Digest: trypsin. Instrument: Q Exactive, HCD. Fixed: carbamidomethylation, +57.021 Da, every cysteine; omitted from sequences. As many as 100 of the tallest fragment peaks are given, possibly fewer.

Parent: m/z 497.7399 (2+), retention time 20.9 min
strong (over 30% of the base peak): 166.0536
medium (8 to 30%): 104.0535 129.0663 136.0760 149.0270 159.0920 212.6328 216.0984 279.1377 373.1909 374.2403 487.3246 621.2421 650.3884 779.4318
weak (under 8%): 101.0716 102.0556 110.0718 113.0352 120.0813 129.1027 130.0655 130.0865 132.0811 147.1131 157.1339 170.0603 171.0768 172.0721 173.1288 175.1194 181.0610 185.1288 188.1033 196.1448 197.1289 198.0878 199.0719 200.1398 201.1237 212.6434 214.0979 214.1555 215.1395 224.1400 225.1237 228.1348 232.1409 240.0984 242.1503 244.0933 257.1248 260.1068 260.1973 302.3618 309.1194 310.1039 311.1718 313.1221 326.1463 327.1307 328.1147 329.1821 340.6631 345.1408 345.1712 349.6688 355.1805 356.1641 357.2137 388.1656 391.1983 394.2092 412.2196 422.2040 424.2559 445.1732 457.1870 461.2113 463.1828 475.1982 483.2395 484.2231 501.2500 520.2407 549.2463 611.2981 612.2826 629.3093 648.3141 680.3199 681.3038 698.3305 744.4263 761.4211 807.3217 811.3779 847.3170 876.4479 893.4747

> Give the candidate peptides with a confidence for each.
QLMQQSIM(ox)
Posterior probability: 99%

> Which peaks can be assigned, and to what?
a1: 101.0716
y1-CH4SO: 102.0556
immonium M: 104.0535
y1: 166.0536
a2: 214.1555
y2-CH4SO: 215.1395
b2-H2O: 224.1400
b2-NH3: 225.1237
b2: 242.1503
y2: 279.1377
internal QSI-H2O: 311.1718
internal QSI: 329.1821
b3-H2O: 355.1805
b3-NH3: 356.1641
b3: 373.1909
internal MQQ: 388.1656
internal MQQS: 475.1982
b4-H2O: 483.2395
b4-NH3: 484.2231
b4: 501.2500
b5-H2O: 611.2981
b5-NH3: 612.2826
b5: 629.3093
b6-H2O: 698.3305

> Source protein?
DUF945 domain-containing protein (JBK99_07375, A0A4V4P5E0), residues 402 to 409 (other genes whose proteins hold it: 6).

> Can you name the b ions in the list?
b2, b3, b4 and b5.

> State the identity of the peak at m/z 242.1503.
m/z 242.1503 represents b2, namely the first 2 residues (QL), charge 1+.